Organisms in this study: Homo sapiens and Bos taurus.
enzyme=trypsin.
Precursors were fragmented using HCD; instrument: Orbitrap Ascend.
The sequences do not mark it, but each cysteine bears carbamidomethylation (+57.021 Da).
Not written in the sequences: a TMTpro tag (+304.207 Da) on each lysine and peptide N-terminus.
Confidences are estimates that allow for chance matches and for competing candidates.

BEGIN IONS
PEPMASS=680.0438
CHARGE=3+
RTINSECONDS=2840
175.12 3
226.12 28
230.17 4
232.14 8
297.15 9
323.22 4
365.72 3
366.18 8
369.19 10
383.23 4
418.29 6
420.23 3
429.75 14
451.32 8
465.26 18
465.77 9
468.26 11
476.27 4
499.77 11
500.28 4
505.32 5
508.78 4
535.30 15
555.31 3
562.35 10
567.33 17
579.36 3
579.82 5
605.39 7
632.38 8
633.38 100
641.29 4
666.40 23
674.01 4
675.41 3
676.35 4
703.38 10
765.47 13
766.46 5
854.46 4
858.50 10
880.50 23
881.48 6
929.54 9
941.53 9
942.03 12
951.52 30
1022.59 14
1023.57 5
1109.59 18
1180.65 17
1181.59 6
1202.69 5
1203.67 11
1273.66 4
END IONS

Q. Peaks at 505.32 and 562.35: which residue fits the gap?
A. The gap equals 57.03 and corresponds to glycine (G), which has a residue mass of 57.02.

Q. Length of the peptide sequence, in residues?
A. 18 amino acid residues.

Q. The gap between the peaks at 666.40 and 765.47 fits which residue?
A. The residue matching the gap of 99.07 is valine (V), residue mass 99.07.

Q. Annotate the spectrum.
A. [(175.12, "y1"), (232.14, "y2"), (369.19, "y3"), (468.26, "y4"), (567.33, "y5"), (666.40, "y6"), (765.47, "y7"), (383.23, "y7^2+"), (880.50, "y8"), (951.52, "y9"), (476.27, "y9^2+"), (1022.59, "y10"), (1109.59, "y11"), (555.31, "y11^2+"), (1180.65, "y12"), (703.38, "y14^2+"), (418.29, "b1"), (505.32, "b2"), (562.35, "b3"), (633.38, "b4"), (858.50, "b6"), (929.54, "b7"), (1273.66, "b11"), (605.39, "a4"), (226.12, "int(PQ)"), (297.15, "int(APQ)")]

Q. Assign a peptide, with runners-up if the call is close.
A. LSGAPQASAADVVVVHGR (high)

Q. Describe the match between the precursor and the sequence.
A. From the calculated m/z, 680.0503, an error of -9.6 ppm follows.

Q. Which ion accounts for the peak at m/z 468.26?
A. Peak m/z 468.26 -> y4: the last 4 residues (VHGR), charge 1+.